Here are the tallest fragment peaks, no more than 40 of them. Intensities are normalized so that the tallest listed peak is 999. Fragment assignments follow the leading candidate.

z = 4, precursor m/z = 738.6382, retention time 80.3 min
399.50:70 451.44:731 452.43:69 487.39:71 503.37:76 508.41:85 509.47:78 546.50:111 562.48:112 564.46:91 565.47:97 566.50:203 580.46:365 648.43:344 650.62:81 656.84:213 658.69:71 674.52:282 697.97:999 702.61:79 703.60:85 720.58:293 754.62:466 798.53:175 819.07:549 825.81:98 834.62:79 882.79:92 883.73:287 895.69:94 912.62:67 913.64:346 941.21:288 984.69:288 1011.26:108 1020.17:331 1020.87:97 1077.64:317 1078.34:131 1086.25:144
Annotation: y1 +K[TMTpro] = 451.44 | y2 +E = 580.46 | y3 +W[Dioxidation] = 798.53 | y4 +D = 913.64 | y8²⁺ = 658.69 | b6²⁺ = 648.43 | b7²⁺ +V = 697.97 | b8²⁺ +L = 754.62 | b9²⁺ +E = 819.07 | b10²⁺ +E = 883.73 | b11²⁺ +D = 941.21 | b13²⁺ +SA = 1020.17 | b14²⁺ +D = 1077.64 | b13-H2O²⁺ = 1011.26 | y2-H2O or b4²⁺ = 562.48 | b12²⁺ or y5 = 984.69 | y1 M+1 = 452.43
Sequence: [TMTpro]-K[TMTpro]QEETAVLEEDSADW[Dioxidation]EK[TMTpro]
Est. probability: 90%
Error: +0.3 ppm
Matched intensity: 68%
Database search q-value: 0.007
Source protein: Synapse-associated protein 1 (SYAP1, Q96A49)
Position in protein: 302-318
Organism: Homo sapiens
Precursor neutral mass: 2950.524 Da
Stretches of unproven order: K1-A6, S12-A13

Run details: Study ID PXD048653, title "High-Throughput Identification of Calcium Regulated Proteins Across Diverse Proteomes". Sample species: Homo sapiens. HEK293T lysate mixed with EGTA, CaCl2, MgCl2 or both, heated 42-62 °C, soluble fraction collected; reduced, alkylated, SP3 cleanup, LysC/trypsin digestion, TMTpro labelling, fractionation; Orbitrap Eclipse LC-MS/MS. Sample conditions: strain: HEK293T; material: cell lysate, soluble fraction after heating; treatment: thermal gradient 42-62 °C (PISA). Proteins were digested with trypsin. MS instrument: Orbitrap Eclipse | fragmentation: CID. Fragment masses are of low resolution, good to about 0.5 m/z.